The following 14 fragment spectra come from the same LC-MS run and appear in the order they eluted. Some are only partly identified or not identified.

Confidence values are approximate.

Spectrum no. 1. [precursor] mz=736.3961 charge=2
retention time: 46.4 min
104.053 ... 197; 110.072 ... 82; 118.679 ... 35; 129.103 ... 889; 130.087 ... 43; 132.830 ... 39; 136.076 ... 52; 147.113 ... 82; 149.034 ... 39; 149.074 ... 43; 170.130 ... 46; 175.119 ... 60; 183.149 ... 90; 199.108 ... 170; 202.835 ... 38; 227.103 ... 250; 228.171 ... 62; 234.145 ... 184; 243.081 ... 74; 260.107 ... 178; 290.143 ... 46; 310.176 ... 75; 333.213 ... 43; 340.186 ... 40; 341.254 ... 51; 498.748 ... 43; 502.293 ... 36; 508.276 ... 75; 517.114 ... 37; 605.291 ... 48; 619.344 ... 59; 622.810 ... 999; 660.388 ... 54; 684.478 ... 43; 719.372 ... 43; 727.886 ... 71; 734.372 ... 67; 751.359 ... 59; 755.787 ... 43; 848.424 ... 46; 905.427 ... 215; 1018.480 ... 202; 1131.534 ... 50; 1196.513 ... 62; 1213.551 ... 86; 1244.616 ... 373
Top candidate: KVPEIGNN(deam)GTQVSK, 98%
Calculated mass: 1470.7678 Da
Precursor mass error: +6.7 ppm
Bonds covered: 7 of 13
From protein: Proliferation marker protein Ki-67 (Mki67, E9PVX6)
Position in protein: 2815-2828
What each peak is: y1-H2O (129.103); y1-NH3 (130.087); y1 (147.113); b2 (228.171); y2 (234.145); y3 (333.213); int(PEI) (340.186); y6 (619.344); y12(2+) (622.810); precursor-NH3(2+) (727.886); y7 (734.372); y9 (905.427); y12 (1244.616)

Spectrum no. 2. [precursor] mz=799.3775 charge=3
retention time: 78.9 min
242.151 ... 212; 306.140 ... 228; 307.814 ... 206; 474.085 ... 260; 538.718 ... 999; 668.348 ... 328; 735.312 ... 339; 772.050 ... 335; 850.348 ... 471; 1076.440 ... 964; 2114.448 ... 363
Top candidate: LQELNAHIVVSDPEDSTDC(cam)PR via the M+1 peak, 35%; alternatively LQELN(deam)AHIVVSDPEDSTDC(cam)PR, 25%; alternatively something else, 40%
What each peak is for the first candidate: b2 (242.151); y9(2+) (538.718); y6 (735.312); y7 (850.348); y9 (1076.440)

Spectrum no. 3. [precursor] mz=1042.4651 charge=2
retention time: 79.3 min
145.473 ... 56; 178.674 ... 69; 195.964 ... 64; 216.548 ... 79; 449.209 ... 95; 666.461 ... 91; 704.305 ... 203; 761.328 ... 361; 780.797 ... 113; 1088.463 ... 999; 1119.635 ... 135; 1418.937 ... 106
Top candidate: FTYQNAAAQPETGPGGSQC(cam)V via the M+1 peak, 55%; alternatively something else, 45%
What each peak is: y7 (704.305); y8 (761.328); y11 (1088.463)

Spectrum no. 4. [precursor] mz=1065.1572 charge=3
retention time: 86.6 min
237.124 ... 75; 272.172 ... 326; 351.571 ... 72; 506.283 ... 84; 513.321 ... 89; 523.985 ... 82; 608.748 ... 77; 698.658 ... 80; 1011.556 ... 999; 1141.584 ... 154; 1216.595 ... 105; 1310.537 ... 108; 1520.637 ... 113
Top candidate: TSPQEDSGAC(cam)SVSQSDSTQDIPSSNILQPR via the M+2 peak, 60%; alternatively something else, 40%
What each peak is: y2 (272.172); y9(2+) (506.283); y4 (513.321); y9 (1011.556)

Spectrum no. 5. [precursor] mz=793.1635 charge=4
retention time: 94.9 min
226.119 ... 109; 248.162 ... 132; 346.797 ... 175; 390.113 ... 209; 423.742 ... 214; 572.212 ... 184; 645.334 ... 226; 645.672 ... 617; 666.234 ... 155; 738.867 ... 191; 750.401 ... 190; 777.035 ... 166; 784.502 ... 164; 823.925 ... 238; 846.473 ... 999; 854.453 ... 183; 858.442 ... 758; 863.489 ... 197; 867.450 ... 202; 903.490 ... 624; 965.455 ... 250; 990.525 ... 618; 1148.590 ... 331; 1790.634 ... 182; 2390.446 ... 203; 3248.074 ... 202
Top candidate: EILKEC(cam)VAPHIADIGSVTSSASGPPQYITK via the M+1 peak, 90%
Calculated mass: 3167.6173 Da
Bonds covered: 9 of 29
From protein: RRP12-like protein (Rrp12, Q6P5B0)
Position in protein: 442-471
What each peak is: int(PQ) (226.119); y2 (248.162); y7(2+) (423.742); b18(3+) (645.334); b18(3+)+i (645.672); b13(2+) (738.867); b15(2+) (823.925); y7 (846.473); b7-H2O (854.453); b16-H2O(2+) (858.442); b16(2+) (867.450); y8 (903.490); y9 (990.525); y11 (1148.590)

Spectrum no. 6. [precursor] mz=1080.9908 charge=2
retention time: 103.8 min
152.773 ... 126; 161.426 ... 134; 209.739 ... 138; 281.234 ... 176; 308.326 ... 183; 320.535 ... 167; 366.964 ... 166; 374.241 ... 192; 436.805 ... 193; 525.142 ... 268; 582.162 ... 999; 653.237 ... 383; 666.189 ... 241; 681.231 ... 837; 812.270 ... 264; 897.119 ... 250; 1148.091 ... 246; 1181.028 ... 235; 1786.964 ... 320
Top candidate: C(pyrocam)EHDGVMTGANGEVSFINIK, 35%; alternatively something else, 65%
What each peak is: y3 (374.241); b4 (525.142); b5 (582.162); a6 (653.237); b6 (681.231); b7 (812.270)

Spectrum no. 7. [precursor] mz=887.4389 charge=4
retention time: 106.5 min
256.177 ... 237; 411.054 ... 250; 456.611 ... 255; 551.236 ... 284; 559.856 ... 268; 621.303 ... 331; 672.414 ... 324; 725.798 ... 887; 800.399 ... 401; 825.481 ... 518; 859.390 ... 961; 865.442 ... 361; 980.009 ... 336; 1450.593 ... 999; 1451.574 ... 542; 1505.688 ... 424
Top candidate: VRPLSFPDQEC(cam)C(cam)VEVINSTTLQLHTPEGYR via the M+1 peak, 60%; alternatively something else, 40%
What each peak is: b2 (256.177); y5 (621.303); y14-NH3(2+) (800.399); y7 (859.390); y15(2+) (865.442)

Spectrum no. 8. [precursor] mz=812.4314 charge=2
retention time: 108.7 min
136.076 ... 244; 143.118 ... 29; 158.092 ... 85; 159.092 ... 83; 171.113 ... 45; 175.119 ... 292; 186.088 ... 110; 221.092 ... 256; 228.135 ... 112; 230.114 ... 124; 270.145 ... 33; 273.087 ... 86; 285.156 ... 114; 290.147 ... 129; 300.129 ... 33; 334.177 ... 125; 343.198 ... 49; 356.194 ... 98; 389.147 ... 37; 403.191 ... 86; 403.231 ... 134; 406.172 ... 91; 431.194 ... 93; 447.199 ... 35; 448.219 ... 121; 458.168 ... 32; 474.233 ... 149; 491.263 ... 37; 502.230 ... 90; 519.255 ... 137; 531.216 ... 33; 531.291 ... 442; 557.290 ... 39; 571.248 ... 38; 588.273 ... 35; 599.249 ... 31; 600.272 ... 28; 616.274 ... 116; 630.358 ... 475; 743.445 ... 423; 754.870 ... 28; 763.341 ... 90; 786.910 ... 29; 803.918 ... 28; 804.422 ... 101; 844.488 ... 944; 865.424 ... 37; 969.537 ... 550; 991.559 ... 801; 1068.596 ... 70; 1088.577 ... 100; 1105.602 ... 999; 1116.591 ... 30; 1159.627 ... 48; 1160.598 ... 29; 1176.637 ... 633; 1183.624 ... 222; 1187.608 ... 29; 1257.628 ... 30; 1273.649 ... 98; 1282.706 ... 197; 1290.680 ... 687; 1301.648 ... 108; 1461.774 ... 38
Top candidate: YGLNANFTLVQLDR, 75%; alternatively something else, 25%
What each peak is: Y immonium (136.076); int(GL-CO) (143.118); y1-NH3 (158.092); int(GL) (171.113); y1 (175.119); int(NA) (186.088); b2 (221.092); int(LN) (228.135); int(GLN) (285.156); y2 (290.147); int(NAN) (300.129); b3 (334.177); int(GLNA) (356.194); y3 (403.231); b4-NH3 (431.194); int(NANF) (447.199); b4 (448.219); a5 (491.263); b5-NH3 (502.230); b5 (519.255); y4 (531.291); b6-NH3 (616.274); y5 (630.358); y6 (743.445); b7-NH3 (763.341); precursor-NH3(2+) (803.918); y7 (844.488); y8 (991.559); y9-NH3 (1088.577); y9 (1105.602); y10 (1176.637); y11-NH3 (1273.649); y11 (1290.680)

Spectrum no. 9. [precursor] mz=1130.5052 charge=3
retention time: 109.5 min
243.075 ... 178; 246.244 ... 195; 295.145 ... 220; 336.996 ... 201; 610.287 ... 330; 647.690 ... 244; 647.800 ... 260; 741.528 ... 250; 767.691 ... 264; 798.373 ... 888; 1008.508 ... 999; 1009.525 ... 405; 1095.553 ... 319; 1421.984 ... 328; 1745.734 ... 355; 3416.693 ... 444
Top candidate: DGPSTASSGLGAEEPLSSMTDDTSSPLSTGYNTR via the M+1 peak, 60%; alternatively something else, 40%
What each peak is: y5 (610.287); y7 (798.373); y9 (1008.508); y10 (1095.553); y16 (1745.734)

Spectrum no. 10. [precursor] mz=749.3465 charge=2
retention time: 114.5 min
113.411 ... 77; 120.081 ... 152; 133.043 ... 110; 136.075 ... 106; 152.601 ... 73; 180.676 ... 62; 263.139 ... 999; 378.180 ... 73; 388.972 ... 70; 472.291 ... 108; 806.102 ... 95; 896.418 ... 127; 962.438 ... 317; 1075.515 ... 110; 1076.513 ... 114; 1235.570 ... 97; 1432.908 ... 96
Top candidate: HFQEVSSFLC(cam)PF, 80%; alternatively something else, 20%
What each peak is: F immonium (120.081); C(cam) immonium (133.043); y2 (263.139); b8 (962.438); b9 (1075.515); b9+i (1076.513); b10 (1235.570)

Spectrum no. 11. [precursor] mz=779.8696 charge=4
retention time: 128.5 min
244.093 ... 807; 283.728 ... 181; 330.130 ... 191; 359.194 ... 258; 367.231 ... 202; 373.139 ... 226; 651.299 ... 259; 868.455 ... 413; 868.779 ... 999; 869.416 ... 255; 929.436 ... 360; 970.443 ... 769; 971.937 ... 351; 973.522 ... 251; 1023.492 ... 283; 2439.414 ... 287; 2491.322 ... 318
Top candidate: NEESQSIVWVHAFPELFMSC(cam)LNHPDK via the M+2 peak, 60%; alternatively something else, 40%
What each peak is: b2 (244.093); y3 (359.194); b3 (373.139); y8 (970.443)

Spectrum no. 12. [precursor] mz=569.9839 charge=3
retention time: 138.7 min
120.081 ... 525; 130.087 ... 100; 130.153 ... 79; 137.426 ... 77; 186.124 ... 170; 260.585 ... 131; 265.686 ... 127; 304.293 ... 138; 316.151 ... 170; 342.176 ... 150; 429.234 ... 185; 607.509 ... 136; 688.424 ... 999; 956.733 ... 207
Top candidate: C(cam)ANLFEALVGTLKAAK via the M+2 peak, 60%; alternatively something else, 40%
What each peak is: F immonium (120.081); y1-NH3 (130.087); y5(2+) (265.686); y7 (688.424)

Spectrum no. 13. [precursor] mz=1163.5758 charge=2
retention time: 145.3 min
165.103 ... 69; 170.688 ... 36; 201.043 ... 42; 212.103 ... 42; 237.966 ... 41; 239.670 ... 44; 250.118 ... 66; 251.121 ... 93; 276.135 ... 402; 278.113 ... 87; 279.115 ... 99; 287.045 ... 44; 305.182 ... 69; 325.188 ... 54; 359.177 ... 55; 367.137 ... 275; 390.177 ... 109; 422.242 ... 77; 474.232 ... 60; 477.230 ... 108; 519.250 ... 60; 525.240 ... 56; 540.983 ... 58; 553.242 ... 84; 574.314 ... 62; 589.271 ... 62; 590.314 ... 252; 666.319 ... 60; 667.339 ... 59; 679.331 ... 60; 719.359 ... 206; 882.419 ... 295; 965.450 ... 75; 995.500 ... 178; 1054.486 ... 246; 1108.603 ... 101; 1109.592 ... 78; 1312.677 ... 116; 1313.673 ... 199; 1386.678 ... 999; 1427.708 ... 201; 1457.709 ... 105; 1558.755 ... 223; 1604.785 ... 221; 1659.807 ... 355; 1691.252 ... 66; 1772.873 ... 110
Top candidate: FQNYLTMDGFLLYELGDTGK via the M+1 peak, 90%
Calculated mass: 2324.1035 Da
Bonds covered: 13 of 19
From protein: Protein disulfide-isomerase TMX3 (Tmx3, Q8BXZ1)
Position in protein: 231-250
What each peak is: int(NY-CO) (250.118); b2 (276.135); int(NY) (278.113); y3 (305.182); b3 (390.177); y5 (477.230); b4 (553.242); y6 (590.314); b5 (666.319); y7 (719.359); y8 (882.419); y9 (995.500); y12 (1312.677); y12+i (1313.673); y13 (1427.708); y14 (1558.755); y15 (1659.807); y16 (1772.873)

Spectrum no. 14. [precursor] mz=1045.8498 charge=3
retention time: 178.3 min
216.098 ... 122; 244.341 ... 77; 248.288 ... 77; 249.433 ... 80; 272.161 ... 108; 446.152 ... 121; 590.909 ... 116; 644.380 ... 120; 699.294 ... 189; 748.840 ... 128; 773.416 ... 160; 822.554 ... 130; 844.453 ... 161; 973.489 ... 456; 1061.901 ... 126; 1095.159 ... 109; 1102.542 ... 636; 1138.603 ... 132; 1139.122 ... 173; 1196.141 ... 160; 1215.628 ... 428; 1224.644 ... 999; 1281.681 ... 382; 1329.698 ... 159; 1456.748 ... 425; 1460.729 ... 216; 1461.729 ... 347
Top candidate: SQDDEIGDGTTGVVVLAGALLEEAEQLLDR and a sodium ion in place of a proton (+21.982 Da), position not fixed by the fragments, 40%; alternatively something else, 60%
What each peak is: b2 (216.098); b4 (446.152); y5 (644.380); y6 (773.416); y7 (844.453); y8 (973.489); y9 (1102.542); y23(2+) (1196.141); y10 (1215.628); y24(2+) (1224.644); y13 (1456.748); y28(2+) (1460.729)

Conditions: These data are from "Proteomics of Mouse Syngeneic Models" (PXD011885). Sample species: Mus musculus. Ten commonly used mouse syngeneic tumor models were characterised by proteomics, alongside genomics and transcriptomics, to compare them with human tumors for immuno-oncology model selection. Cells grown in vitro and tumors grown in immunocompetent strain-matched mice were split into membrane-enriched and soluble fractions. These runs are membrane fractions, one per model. Lysis in 100 mM sodium carbonate; 20,000 g pellet as membrane fraction solubilised in RIPA; FASP digestion with trypsin/LysC; nano-LC C18 EASY-Spray column on Q Exactive, label-free (LFQ). The sample: strain: MC38; tumor type: colorectal cancer; extract: membrane-enriched fraction. Enzymatic digestion was performed using trypsin. The spectra come from Q Exactive, and fragmentation was by HCD.